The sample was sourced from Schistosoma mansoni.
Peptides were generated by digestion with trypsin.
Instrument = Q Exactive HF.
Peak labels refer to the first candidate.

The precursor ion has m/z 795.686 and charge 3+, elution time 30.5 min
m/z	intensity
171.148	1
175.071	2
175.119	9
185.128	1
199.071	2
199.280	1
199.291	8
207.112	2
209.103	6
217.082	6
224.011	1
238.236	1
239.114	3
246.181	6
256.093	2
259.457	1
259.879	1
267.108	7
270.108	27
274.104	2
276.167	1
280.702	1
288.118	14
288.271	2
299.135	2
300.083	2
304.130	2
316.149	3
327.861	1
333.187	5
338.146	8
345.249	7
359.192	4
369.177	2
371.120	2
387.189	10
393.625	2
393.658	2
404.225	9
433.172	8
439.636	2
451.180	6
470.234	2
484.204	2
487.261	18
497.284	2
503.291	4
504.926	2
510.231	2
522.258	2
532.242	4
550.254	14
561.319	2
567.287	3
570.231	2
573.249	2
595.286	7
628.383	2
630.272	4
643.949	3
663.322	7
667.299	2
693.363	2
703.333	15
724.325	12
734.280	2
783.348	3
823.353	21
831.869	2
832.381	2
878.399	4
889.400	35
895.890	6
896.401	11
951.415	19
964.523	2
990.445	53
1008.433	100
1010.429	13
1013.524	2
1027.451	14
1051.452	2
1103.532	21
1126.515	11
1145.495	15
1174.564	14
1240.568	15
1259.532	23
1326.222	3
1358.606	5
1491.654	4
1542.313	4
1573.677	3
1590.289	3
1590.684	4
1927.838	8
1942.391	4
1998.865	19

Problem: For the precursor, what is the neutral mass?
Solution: (m/z − 1.00728) × 3 = 2384.036 Da.

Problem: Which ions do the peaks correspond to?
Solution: 175.119: y1 +R | 276.167: y2 +T | 333.187: y3 +G | 404.225: y4 +A | 503.291: y5 +V | 663.322: y6 +C(+57.02) | 823.353: y7 +C(+57.02) | 951.415: y8 +Q | 1008.433: y9 +G | 1145.495: y10 +H | 573.249: y10^2+ | 1259.532: y11 +N | 630.272: y11^2+ | 1358.606: y12 +V | 1590.684: y14 +TM | 895.890: y16^2+ +EA | 1927.838: y17 +H | 1998.865: y18 +A | 288.118: b3 +ASE | 387.189: b4 +V | 595.286: b6 +AH | 724.325: b7 +E | 896.401: b9 +AT | 1027.451: b10 +M | 1126.515: b11 +V | 1240.568: b12 +N | 1573.677: y14-NH3 | 270.108: b3-H2O | 369.177: b4-H2O | 878.399: b9-H2O | 359.192: a4 | 567.287: a6 | 199.071: int SE-H2O | 209.103: int AH | 217.082: int SE | 239.114: int HE-CO | 267.108: int HE | 304.130: int ATM | 316.149: int SEV | 338.146: int AHE | 433.172: int EATM

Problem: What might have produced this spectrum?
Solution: ASEVAHEATMVNHGQC(+57.02)C(+57.02)VAGTR, near certain, 99%
Looks chimeric with: VDNSALTGESEPQSR [z=2] - 487.261: y4 | 703.333: y6 | 832.381: y7 | 889.400: y8 | 990.445: y9 | 1103.532: y10 | 1174.564: y11